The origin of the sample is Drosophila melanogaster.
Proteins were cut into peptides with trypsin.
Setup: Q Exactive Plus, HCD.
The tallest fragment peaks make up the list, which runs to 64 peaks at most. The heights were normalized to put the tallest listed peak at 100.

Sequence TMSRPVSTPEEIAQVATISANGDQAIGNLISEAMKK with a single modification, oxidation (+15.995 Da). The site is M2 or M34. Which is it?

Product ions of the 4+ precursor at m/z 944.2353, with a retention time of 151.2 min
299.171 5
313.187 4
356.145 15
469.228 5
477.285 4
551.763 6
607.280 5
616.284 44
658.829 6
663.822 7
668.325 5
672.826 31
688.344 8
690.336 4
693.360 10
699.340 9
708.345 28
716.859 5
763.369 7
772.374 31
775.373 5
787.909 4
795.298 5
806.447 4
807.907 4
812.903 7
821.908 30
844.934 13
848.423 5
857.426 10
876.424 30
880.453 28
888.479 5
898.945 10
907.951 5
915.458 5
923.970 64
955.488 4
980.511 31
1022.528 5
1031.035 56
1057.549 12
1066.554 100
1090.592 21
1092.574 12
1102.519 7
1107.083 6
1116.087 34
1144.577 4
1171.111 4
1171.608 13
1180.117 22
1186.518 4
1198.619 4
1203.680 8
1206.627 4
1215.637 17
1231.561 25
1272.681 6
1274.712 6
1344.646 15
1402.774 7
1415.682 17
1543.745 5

Evidence: y18++ at 923.970, y20++ at 1031.035 and y21++ at 1066.554. Fits M2. Does not fit M34. The modified site is M2, giving TM(ox)SRPVSTPEEIAQVATISANGDQAIGNLISEAMKK.

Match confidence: 0.99
Assignments:
1066.554,y21++
923.970,y18++
1031.035,y20++
616.284,b11++
1116.087,y22++
772.374,b14++
980.511,y19++
672.826,b12++
821.908,b15++
876.424,b8
708.345,b13++
880.453,y17++
1231.561,b11
1180.117,y23++
1090.592,y10
1215.637,y24++
1415.682,b13
1344.646,b12
356.145,PEE internal
844.934,y16++
1171.608,y23-NH3++
1057.549,y21-H2O++
693.360,y6
898.945,b17-H2O++
857.426,b16++
699.340,b13-H2O++
688.344,b6
1203.680,y11
812.903,b15-H2O++
663.822,b12-H2O++
763.369,b14-H2O++
1402.774,y13
1102.519,b10
1274.712,y12
1107.083,y22-H2O++
551.763,b10++
607.280,b11-H2O++
775.373,b7
299.171,AQV internal
469.228,PEEI internal
907.951,b17++
668.325,PEEIAQ internal
915.458,y18-NH3++
848.423,b16-H2O++
1022.528,y20-NH3++
1543.745,b14
955.488,b18-H2O++
806.447,y7
1206.627,y24-H2O++
477.285,y4
313.187,IAQ internal
787.909,y15++
1171.111,y23-H2O++